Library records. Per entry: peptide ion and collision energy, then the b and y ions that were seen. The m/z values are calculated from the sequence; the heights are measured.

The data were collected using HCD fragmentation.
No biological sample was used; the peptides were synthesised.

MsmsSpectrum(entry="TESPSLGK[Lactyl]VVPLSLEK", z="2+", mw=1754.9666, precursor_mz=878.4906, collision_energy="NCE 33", ms2={686.408: (100, "y6"), 389.239: (7, "y3"), 502.214: (6, "b5"), 147.113: (5, "y1"), 589.356: (5, "y5"), 276.155: (2, "y2"), 476.271: (2, "y4"), 486.256: (2, "b9 2+"), 615.298: (1, "b6"), 231.098: (1, "b2")})

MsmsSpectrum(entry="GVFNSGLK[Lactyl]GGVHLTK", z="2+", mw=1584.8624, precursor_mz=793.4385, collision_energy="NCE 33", ms2={711.415: (100, "y7"), 1081.636: (99, "y10"), 911.531: (86, "y8"), 1168.668: (68, "y11"), 1282.711: (46, "y12"), 498.303: (42, "y4"), 147.113: (41, "y1"), 1024.615: (29, "y9"), 248.160: (27, "y2"), 361.245: (22, "y3"), 304.166: (21, "b3"), 157.097: (20, "b2"), 1429.780: (19, "y13"), 654.393: (10, "y6"), 1225.632: (10, "b12"), 584.838: (9, "y11 2+"), 541.322: (7, "y10 2+")})

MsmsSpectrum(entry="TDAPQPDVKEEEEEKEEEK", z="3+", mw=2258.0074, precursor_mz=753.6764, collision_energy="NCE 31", ms2={873.899: (100, "y14 2+"), 217.082: (84, "b2"), 147.113: (43, "y1"), 986.455: (40, "y16 2+"), 288.119: (24, "b3"), 276.155: (20, "y2"), 718.325: (14, "y11 2+"), 791.378: (11, "y6"), 662.336: (8, "y5"), 1307.548: (7, "y10"), 767.860: (7, "y12 2+"), 1435.643: (7, "y11"), 541.262: (6, "b10 2+"), 525.235: (5, "y8 2+"), 405.198: (5, "y3"), 1746.792: (4, "y14"), 1079.487: (4, "y18 2+"), 920.421: (3, "y7"), 534.241: (3, "y4"), 385.172: (3, "b4"), 513.230: (3, "b5"), 670.304: (3, "b12 2+"), 1021.974: (3, "y17 2+"), 937.929: (1, "y15 2+"), 203.103: (1, "y3 2+"), 1534.712: (1, "y12")})

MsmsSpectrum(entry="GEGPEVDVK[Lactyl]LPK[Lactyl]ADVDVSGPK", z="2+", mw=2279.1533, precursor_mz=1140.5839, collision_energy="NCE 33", ms2={1184.616: (100, "y11"), 1297.700: (33, "y12"), 1497.816: (15, "y13"), 487.287: (14, "y5"), 1711.911: (12, "y15"), 388.219: (10, "y4"), 887.447: (10, "y9"), 602.314: (10, "y6"), 816.410: (7, "y8"), 1596.884: (5, "y14"), 701.383: (5, "y7"), 1087.563: (5, "y10"), 470.188: (4, "b5"), 684.284: (4, "b7"), 569.257: (4, "b6"), 301.187: (4, "y3"), 244.093: (3, "b3"), 244.166: (3, "y2"), 1096.552: (3, "b10")})

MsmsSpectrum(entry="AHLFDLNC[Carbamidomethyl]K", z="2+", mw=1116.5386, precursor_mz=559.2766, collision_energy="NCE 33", ms2={209.103: (100, "b2"), 796.366: (46, "y6"), 147.113: (45, "y1"), 909.450: (39, "y7"), 322.187: (32, "b3"), 307.143: (26, "y2"), 421.186: (24, "y3"), 523.758: (23, "y8 2+"), 534.270: (20, "y4"), 649.297: (11, "y5"), 584.283: (7, "b5"), 325.152: (6, "y5 2+")})

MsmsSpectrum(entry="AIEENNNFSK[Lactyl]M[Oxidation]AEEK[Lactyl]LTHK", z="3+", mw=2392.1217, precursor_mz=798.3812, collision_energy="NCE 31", ms2={185.128: (100, "b2"), 385.219: (32, "y3"), 1105.008: (29, "y17 2+"), 147.113: (24, "y1"), 698.420: (21, "y5"), 1027.542: (20, "y8"), 284.172: (20, "y2"), 956.505: (20, "y7"), 827.462: (15, "y6"), 498.303: (15, "y4"), 1174.577: (14, "y9"), 804.901: (13, "y12 2+"), 861.922: (11, "y13 2+"), 1055.486: (11, "b17 2+"), 975.965: (11, "y15 2+"), 1461.725: (10, "y11"), 314.171: (9, "b3"), 918.943: (8, "y14 2+"), 587.792: (7, "y9 2+"), 443.214: (7, "b4"), 1040.486: (7, "y16 2+"), 731.366: (6, "y11 2+"), 1374.693: (5, "y10"), 687.850: (5, "y10 2+"), 671.299: (5, "b6"), 1124.015: (4, "b18 2+"), 557.257: (4, "b5"), 514.275: (2, "y8 2+"), 785.342: (2, "b7"), 1608.794: (2, "y12"), 1219.559: (1, "b10"), 1366.594: (1, "b11"), 414.235: (1, "y6 2+"), 1019.443: (1, "b9"), 932.411: (1, "b8")})

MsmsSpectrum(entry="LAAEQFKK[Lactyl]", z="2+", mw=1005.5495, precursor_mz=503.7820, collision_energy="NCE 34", ms2={822.436: (100, "y6"), 893.473: (69, "y7"), 185.128: (66, "b2"), 347.229: (53, "y2"), 494.297: (39, "y3"), 751.398: (30, "y5"), 622.356: (30, "y4"), 256.166: (11, "b3"), 385.208: (5, "b4"), 788.430: (2, "b7"), 311.682: (2, "y4 2+"), 411.721: (1, "y6 2+"), 219.134: (1, "y1")})

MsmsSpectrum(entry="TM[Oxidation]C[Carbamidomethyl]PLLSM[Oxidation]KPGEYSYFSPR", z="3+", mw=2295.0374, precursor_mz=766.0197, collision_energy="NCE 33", ms2={1202.548: (100, "y10"), 249.090: (36, "b2"), 944.469: (18, "y16 2+"), 919.431: (13, "y7"), 1330.643: (12, "y11"), 1105.495: (11, "y9"), 175.119: (10, "y1"), 782.859: (10, "y13 2+"), 756.367: (10, "y6"), 665.825: (8, "y11 2+"), 272.172: (8, "y2"), 601.777: (8, "y10 2+"), 839.401: (8, "y14 2+"), 506.272: (5, "y4"), 359.204: (5, "y3"), 1564.710: (4, "y13"), 669.336: (4, "y5"), 895.943: (3, "y15 2+"), 739.343: (3, "y12 2+"), 1048.473: (2, "y8"), 1477.678: (2, "y12"), 1677.794: (2, "y14")})

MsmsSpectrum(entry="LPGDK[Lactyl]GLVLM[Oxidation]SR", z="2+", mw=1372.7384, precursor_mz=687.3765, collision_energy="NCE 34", ms2={630.834: (100, "y11 2+"), 791.444: (37, "y7"), 1163.609: (30, "y10"), 175.119: (22, "y1"), 621.339: (20, "y5"), 522.270: (18, "y4"), 991.560: (13, "y8"), 211.144: (12, "b2"), 640.330: (11, "b6"), 383.193: (9, "b4"), 734.423: (8, "y6"), 409.186: (8, "y3"), 262.151: (8, "y2"), 1106.587: (8, "y9"), 852.483: (4, "b8"), 753.414: (3, "b7"), 268.166: (2, "b3"), 583.309: (2, "b5")})